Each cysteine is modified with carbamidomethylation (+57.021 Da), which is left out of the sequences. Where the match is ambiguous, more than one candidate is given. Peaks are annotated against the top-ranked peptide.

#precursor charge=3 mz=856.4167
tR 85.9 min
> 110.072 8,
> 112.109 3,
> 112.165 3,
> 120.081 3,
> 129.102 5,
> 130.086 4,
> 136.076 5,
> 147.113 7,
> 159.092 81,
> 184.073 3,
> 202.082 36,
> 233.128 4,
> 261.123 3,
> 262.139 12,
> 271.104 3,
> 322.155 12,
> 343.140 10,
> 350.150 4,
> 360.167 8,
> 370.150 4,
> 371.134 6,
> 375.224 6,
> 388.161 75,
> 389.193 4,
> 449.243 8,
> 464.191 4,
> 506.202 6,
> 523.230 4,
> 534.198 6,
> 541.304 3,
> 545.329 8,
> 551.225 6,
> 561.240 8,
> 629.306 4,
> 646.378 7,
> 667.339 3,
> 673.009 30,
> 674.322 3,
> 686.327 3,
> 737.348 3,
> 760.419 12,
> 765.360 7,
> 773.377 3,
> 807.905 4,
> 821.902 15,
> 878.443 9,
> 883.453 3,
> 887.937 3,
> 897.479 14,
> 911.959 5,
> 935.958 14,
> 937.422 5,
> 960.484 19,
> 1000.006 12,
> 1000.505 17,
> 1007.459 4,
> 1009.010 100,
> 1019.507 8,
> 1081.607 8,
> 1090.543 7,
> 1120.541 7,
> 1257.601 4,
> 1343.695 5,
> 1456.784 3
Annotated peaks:
| m/z | ion |
|---|---|
| 147.113 | y1 |
| 262.139 | y2 |
| 375.224 | y3 |
| 545.329 | y5 |
| 646.378 | y6 |
| 760.419 | y7 |
| 897.479 | y8 |
| 449.243 | y8^2+ |
| 1081.607 | y10 |
| 541.304 | y10^2+ |
| 1343.695 | y12 |
| 1456.784 | y13 |
| 883.453 | y16^2+ |
| 911.959 | y17^2+ |
| 960.484 | y18^2+ |
| 1009.010 | y19^2+ |
| 1090.543 | y20^2+ |
| 202.082 | b2 |
| 388.161 | b3 |
| 551.225 | b4 |
| 129.102 | y1-H2O |
| 130.086 | y1-NH3 |
| 1000.006 | y19-H2O^2+ |
| 1000.505 | y19-NH3^2+ |
| 184.073 | b2-H2O |
| 370.150 | b3-H2O |
| 371.134 | b3-NH3 |
| 534.198 | b4-NH3 |
| 360.167 | a3 |
| 523.230 | a4 |
| 233.128 | internal YP-CO |
| 261.123 | internal YP |
| 322.155 | internal WY-CO |
| 350.150 | internal WY |
| 389.193 | internal PPGH |
| 464.191 | internal NWY |
| 561.240 | internal PPGHGD |
| 110.072 | immonium H |
| 120.081 | immonium F |
| 136.076 | immonium Y |
| 159.092 | immonium W |
Sequences that fit:
1) SNWYPPGHGDIFDALHNTGLIDK	99%
Mods: none
Formula: C117H167N31O35
Theoretical neutral mass: 2566.2241 Da
Mass error: +1.6 ppm
Matched intensity: 78%
Bond coverage: 16 of 22
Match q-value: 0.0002
Stretches of unproven order: S1-N2, H8-D10, F12-D13, A14-L15, G19-L20

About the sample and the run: The material is from Phaffia rhodozyma. The sample: strain: CBS 6938; genotype: wild type; material: cells; time: 12 h culture; extract: K-ε-GG ubiquitin remnant peptide enrichment. Protein digestion was performed with trypsin. Fragmentation: HCD; instrument: Q Exactive HF-X.